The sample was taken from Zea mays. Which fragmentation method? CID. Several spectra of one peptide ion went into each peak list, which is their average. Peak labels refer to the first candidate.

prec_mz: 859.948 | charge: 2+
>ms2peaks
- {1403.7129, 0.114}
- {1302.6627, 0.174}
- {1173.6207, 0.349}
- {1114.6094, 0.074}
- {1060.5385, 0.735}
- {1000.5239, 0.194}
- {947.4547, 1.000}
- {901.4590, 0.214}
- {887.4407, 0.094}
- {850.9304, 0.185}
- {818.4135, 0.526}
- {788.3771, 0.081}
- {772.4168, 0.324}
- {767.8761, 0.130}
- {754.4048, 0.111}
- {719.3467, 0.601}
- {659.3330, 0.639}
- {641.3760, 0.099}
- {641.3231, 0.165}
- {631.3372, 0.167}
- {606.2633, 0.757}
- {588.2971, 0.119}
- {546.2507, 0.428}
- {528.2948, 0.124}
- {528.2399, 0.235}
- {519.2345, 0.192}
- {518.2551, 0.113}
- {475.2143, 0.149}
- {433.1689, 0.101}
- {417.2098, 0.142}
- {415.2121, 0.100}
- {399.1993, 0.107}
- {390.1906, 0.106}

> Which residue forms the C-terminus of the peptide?
Lysine, i.e. K.

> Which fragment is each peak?
947.4547,y8
606.2633,y5
1060.5385,y9
659.3330,b6
719.3467,y6
818.4135,y7
546.2507,b5
1173.6207,y10
772.4168,b7
528.2399,b5-H2O
901.4590,b8
1000.5239,b9
519.2345,y4
850.9304,p-H2O^2
1302.6627,y11
631.3372,a6
641.3231,b6-H2O
475.2143,int. MTEL
417.2098,b4
767.8761,y13^2
1403.7129,y12
518.2551,a5
754.4048,b7-H2O
399.1993,b4-H2O
390.1906,y3
433.1689,int. AMTE

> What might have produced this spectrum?
* LAMTELIEVISEENK (confidence 99%)

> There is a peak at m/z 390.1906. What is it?
The m/z 390.1906 peak is y3, meaning the last 3 residues (ENK), charge 1+.

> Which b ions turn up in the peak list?
b4, b5, b6, b7, b8 and b9.